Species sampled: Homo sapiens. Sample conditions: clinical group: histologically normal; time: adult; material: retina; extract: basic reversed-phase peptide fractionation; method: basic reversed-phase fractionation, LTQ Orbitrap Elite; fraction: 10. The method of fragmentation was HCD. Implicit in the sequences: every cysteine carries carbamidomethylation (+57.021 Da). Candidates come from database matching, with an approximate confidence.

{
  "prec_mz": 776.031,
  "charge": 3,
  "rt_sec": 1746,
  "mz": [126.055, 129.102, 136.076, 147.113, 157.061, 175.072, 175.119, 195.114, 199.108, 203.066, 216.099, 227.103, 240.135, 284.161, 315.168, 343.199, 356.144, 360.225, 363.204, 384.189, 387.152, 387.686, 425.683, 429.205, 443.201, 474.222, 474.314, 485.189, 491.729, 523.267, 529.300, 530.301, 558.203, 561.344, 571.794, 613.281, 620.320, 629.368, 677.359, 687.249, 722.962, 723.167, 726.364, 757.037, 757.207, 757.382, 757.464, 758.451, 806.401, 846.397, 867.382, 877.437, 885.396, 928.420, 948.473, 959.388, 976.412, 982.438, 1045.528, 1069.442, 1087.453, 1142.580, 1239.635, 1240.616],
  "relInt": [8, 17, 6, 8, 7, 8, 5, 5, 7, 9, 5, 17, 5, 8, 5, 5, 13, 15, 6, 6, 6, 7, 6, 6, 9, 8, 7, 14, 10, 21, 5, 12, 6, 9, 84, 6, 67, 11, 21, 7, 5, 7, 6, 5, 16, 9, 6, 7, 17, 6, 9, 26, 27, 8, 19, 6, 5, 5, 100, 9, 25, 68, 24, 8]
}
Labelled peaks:
- 175.072: a2
- 175.119: y1
- 195.114: PP internal
- 199.108: PE-CO internal
- 203.066: b2
- 216.099: SQ internal
- 227.103: PE internal
- 240.135: PAA internal
- 315.168: EKG internal
- 356.144: PEE internal
- 363.204: PPPA internal
- 485.189: PEEE internal
- 523.267: y10++
- 558.203: b5
- 571.794: y11++
- 613.281: PEEEK internal
- 620.320: y12++
- 677.359: y6
- 687.249: b6
- 806.401: y7
- 877.437: y8
- 948.473: y9
- 959.388: b9
- 1045.528: y10
- 1069.442: b10-H2O
- 1087.453: b10
- 1142.580: y11
- 1239.635: y12
Top candidate: SDPEEEKGSQPPPAAESQSSLR
Conf.: 0.99
Modified residues: none
Molecular formula: C95H152N28O40
Species: Homo sapiens